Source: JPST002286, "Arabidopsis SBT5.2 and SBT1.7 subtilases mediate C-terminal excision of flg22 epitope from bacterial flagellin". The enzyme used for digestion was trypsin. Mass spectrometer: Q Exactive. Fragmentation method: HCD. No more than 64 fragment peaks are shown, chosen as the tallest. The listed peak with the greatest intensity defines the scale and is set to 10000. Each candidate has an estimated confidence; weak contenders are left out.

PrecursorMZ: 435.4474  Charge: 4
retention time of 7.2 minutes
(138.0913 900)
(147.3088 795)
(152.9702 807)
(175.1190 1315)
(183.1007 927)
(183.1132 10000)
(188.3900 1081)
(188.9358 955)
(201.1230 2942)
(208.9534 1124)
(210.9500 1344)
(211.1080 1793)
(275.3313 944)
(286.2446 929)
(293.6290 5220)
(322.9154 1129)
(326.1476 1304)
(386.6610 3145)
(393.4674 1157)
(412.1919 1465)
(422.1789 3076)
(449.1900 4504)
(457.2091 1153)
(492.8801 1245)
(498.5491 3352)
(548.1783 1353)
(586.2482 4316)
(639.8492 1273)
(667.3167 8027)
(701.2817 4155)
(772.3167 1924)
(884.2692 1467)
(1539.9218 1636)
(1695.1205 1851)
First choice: EVGERNPNAADHC[Carbamidomethyl]NR
Est. probability: 0.90
Alternatives: n/a
Theoretical neutral mass: 1737.7601 Da; Precursor error: +0.2 ppm; Explained intensity: 53%; Backbone bonds with an ion: 6 of 14; Neutral mass: 1737.760 Da
Fragment matches: 175.1190 (y1) | 201.1230 (a2) | 211.1080 (b2-H2O) | 293.6290 (y4++) | 326.1476 (internal-NPN) | 386.6610 (y6++) | 422.1789 (y7++) | 449.1900 (y3) | 586.2482 (y4) | 667.3167 (b6-H2O) | 701.2817 (y5) | 772.3167 (y6)